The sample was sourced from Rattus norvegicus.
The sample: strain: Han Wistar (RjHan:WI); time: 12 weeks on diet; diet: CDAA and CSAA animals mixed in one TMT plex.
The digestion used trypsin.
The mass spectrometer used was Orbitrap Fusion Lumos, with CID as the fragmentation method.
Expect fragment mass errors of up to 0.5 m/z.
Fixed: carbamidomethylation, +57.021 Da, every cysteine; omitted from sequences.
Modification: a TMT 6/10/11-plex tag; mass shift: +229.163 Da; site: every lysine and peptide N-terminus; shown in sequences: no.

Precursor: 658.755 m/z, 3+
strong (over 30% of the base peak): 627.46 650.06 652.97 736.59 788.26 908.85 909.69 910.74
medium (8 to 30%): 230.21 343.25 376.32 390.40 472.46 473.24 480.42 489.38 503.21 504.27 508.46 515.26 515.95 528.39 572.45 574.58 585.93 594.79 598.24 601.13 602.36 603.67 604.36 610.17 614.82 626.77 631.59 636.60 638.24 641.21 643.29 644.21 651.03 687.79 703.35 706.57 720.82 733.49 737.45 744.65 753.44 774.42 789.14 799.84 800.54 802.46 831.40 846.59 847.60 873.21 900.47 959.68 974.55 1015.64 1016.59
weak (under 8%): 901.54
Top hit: GTDTVAGIALIKK
Confidence in the match: confident, 99%
Modifications: only the fixed ones
Formula: C81[13C]12H163N18[15N]3O24
Calculated monoisotopic mass: 1973.2493 Da
Matched intensity: 24%
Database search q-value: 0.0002
Protein's organism: Rattus norvegicus
Observed mass: 1973.243 Da
Stretches of unproven order: G1-D3, I8-A9
Peak annotations: 376.32 is y1 +K, 733.49 is y2 +K, 846.59 is y3 +I, 959.68 is y4 +L, 572.45 is y6^2+ +IA, 601.13 is y7^2+ +G, 636.60 is y8^2+ +A, 736.59 is y10^2+ +TV, 503.21 is b3 +GTD, 604.36 is b4 +T, 703.35 is b5 +V, 774.42 is b6 +A, 831.40 is b7 +G, 1015.64 is b9 +IA, 508.46 is b9^2+, 652.97 is p-H2O^3+, 504.27 is b3 iso1, 847.60 is y3 iso1